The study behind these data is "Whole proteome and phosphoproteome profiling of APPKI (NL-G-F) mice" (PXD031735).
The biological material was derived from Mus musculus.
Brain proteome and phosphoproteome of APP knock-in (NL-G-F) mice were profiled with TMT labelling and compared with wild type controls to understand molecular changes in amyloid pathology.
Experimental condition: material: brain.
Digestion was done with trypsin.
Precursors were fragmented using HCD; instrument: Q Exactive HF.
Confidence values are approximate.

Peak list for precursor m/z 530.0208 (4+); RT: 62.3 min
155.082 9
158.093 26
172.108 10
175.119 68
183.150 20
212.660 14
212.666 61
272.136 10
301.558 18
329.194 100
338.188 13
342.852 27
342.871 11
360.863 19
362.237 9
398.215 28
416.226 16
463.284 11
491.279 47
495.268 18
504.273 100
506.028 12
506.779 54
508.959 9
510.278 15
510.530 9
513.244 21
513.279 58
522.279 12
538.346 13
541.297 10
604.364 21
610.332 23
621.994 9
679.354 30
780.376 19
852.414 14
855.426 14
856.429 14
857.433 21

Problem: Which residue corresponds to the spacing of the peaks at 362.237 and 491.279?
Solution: The gap equals 129.042 and corresponds to glutamate (E), which has a residue mass of 129.043.

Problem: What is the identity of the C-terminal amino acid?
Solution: It is arginine (R).

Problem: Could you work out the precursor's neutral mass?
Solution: 2116.054 Da, the result of (m/z minus 1.00728) times 4.

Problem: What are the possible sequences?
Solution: [TMTpro]-GELHRDPLGARDS[Phospho]PGR - firm, 99%

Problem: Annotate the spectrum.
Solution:
- 155.082: int. PG
- 158.093: y1-NH3
- 175.119: y1
- 272.136: int. RD
- 329.194: y3
- 338.188: b6+++
- 362.237: b1
- 398.215: y4-H3PO4
- 463.284: a2
- 491.279: b2
- 504.273: y10-H3PO4++
- 506.779: b6++
- 513.244: y5-H3PO4
- 522.279: int. LHRD
- 541.297: b12+++
- 604.364: b3
- 610.332: int. PLGARD

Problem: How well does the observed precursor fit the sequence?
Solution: Expected m/z 530.0198; deviation +2.0 ppm.

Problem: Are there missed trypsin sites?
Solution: 2 altogether: after R5 and R11.

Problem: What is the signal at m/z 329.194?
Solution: The ion y3 accounts for m/z 329.194: the last 3 residues (PGR), charge 1+.